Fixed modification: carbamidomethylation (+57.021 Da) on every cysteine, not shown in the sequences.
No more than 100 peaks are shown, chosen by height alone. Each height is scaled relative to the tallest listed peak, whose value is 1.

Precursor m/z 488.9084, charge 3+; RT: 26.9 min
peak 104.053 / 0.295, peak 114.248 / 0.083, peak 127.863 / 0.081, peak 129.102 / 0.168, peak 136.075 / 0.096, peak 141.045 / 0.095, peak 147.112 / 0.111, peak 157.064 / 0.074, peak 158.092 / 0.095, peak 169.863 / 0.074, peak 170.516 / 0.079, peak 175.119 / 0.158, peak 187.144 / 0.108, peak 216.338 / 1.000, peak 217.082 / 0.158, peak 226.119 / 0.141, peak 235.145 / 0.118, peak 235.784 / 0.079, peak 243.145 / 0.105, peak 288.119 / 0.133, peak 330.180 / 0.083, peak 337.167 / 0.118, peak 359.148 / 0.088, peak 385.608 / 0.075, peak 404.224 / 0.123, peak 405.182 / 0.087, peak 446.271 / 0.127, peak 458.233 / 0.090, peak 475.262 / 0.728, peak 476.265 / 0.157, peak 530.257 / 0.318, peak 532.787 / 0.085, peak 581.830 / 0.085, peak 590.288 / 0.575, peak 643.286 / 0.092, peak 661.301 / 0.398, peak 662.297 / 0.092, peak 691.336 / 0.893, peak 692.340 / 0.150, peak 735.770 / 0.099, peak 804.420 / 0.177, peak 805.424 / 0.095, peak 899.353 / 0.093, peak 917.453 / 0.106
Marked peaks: 691.34 is y6; 475.26 is y4; 590.29 is y5; 661.30 is b6; 530.26 is b5; 104.05 is imm. M; 804.42 is y7; 217.08 is int(SE); 175.12 is y1; 476.27 is y4 isotope; 692.34 is y6 isotope; 226.12 is b2-NH3; 288.12 is int(SEA); 404.22 is y3; 337.17 is y6-H2O 2+; 917.45 is y8-H2O; 243.15 is b2; 805.42 is y7 isotope; 158.09 is y1-NH3; 643.29 is b6-H2O; 458.23 is y4-NH3; 330.18 is b3
Top candidate: NKSEAMLTDAQTR 0.99
Modified residues: none; Molecular formula: C58H101N19O23S; Intensity explained: 63%; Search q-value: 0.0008

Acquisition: The protein sample was treated with trypsin for digestion. MS2 spectra: HCD, acquired on Q Exactive.